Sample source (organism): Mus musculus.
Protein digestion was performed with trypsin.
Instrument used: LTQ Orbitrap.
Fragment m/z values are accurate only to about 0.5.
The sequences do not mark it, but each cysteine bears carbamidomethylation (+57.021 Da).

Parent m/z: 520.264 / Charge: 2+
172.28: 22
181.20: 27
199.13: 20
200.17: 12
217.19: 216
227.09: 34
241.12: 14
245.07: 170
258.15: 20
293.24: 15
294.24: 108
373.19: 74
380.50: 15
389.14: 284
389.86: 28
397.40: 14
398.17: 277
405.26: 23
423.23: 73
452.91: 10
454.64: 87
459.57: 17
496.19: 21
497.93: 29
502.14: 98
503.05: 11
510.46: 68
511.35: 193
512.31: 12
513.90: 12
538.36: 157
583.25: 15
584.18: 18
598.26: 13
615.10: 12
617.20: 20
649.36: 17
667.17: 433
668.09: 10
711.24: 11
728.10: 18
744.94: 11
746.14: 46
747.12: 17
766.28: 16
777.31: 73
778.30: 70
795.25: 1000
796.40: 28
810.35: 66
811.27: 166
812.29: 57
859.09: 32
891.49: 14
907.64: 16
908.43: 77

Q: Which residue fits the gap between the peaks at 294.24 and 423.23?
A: A difference of 128.99 is observed; it matches glutamate (E), residue mass 129.04.

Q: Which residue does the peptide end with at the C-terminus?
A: Residue: arginine (R).

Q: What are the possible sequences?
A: MLQEDELR(+6.02) (prob. 99%)

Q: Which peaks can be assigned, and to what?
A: 795.25 is y6; 667.17 is y5; 389.14 is y6-H2O 2+; 398.17 is y6 2+; 217.19 is a2; 511.35 is prec-H2O 2+; 245.07 is b2; 538.36 is y4; 294.24 is y2; 502.14 is b4; 454.64 is y7 2+; 908.43 is y7; 373.19 is b3; 423.23 is y3; 777.31 is y6-H2O; 746.14 is b6; 227.09 is b2-H2O; 796.40 is y6 isotope; 181.20 is y1; 405.26 is y3-H2O; 747.12 is b6 isotope; 503.05 is b4 isotope; 668.09 is y5 isotope